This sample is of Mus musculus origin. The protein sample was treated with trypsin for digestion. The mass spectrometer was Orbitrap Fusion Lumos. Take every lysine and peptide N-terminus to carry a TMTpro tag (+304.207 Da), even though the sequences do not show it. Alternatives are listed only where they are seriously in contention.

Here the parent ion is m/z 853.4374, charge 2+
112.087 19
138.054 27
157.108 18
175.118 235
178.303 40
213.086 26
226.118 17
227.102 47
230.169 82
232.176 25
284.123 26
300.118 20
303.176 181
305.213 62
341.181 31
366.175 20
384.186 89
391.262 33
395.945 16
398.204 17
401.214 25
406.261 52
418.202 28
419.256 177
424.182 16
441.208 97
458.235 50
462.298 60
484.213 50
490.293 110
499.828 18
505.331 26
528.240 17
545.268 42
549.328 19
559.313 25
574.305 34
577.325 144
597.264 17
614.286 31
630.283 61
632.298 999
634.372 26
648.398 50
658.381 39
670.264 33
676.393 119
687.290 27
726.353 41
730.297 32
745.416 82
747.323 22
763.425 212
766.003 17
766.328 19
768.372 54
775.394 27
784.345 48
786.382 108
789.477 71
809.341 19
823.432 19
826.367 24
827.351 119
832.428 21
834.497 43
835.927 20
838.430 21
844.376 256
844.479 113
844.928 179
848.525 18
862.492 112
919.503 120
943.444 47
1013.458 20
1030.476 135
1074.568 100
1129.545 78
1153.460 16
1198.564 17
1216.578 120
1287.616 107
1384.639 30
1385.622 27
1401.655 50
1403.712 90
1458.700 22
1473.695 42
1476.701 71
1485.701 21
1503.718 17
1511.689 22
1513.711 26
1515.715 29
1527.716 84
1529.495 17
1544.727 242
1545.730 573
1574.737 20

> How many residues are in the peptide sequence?
It contains 14 residues.

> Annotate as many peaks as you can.
175.118 y1, 401.214 y3, 458.235 y4, 545.268 y5, 632.298 y6, 747.323 y7, 844.376 y8, 943.444 y9, 1030.476 y10, 1129.545 y11, 1216.578 y12, 1287.616 y13, 419.256 b1, 490.293 b2, 577.325 b3, 676.393 b4, 763.425 b5, 862.492 b6, 1074.568 b8, 157.108 y1-H2O, 384.186 y3-NH3, 441.208 y4-NH3, 528.240 y5-NH3, 614.286 y6-H2O, 730.297 y7-NH3, 826.367 y8-H2O, 827.351 y8-NH3, 1013.458 y10-NH3, 1198.564 y12-H2O, 559.313 b3-H2O, 658.381 b4-H2O, 745.416 b5-H2O, 844.479 b6-H2O, 391.262 a1, 462.298 a2, 549.328 a3, 648.398 a4, 834.497 a6, 844.928 p-NH3^2+, 213.086 int. PD, 227.102 int. PE, 284.123 int. GPE, 300.118 int. PDS, 112.087 imm. R-NH3, 305.213 cleaved tag

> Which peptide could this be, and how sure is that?
1. NASVSVPDSSGPER - 0.99

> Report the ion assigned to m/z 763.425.
What appears at m/z 763.425 is b5, namely the first 5 residues (NASVS), charge 1+.

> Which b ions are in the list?
b1, b2, b3, b4, b5, b6 and b8.

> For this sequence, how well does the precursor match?
By calculation the m/z is 853.4374, which means an error of 0.0 ppm.